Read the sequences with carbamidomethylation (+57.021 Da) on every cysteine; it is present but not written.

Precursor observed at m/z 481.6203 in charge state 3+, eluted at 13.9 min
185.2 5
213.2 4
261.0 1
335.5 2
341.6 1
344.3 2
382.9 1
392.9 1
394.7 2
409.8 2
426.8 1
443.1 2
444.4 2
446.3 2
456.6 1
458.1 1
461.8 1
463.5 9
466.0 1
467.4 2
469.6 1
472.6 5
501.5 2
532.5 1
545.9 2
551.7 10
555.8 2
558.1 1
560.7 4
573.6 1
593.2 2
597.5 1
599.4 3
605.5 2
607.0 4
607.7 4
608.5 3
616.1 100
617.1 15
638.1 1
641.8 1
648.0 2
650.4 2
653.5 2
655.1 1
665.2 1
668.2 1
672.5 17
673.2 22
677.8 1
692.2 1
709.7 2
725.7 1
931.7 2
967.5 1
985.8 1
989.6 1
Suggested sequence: VLETSLKVTPEVK
Confidence in the match: 0.98
Could also be: none found
Mods: none
Elemental formula: C65H115N15O21
Monoisotopic mass: 1441.8392 Da
Error: -0.1 ppm
Intensity explained: 56%
Backbone bonds with an ion: 4 of 12
Protein match: Uncharacterized protein (PHATRDRAFT_50236, B7GDE6)
Residues: 76-88
Protein's organism: Phaeodactylum tricornutum
Measured neutral mass: 1441.839 Da
Stretches of unproven order: V1-L2, T4-T9, P10-E11, V12-K13
Peak identities: a(2) 185.2, b(2) 213.2, y(4) 472.6, y(10)++ 551.7, b(11)++ 599.4, y(11)-H2O++ 607.0, y(11)++ 616.1, y(6) or y(12)++ 672.5

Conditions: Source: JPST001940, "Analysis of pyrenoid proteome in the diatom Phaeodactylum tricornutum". The sample originates from Phaeodactylum tricornutum. The study sought the protein components of the pyrenoid in the diatom Phaeodactylum tricornutum, which is hard to isolate intact. Cells were crosslinked in vivo with photoreactive amino acids, Rubisco (RbcL)-enriched fractions were obtained, and these were analysed by LC-MS/MS to identify pyrenoid proteins. Protein cleavage by trypsin. Instrument of acquisition: LTQ Orbitrap. Low-resolution MS/MS; allow 0.5 m/z on fragment masses.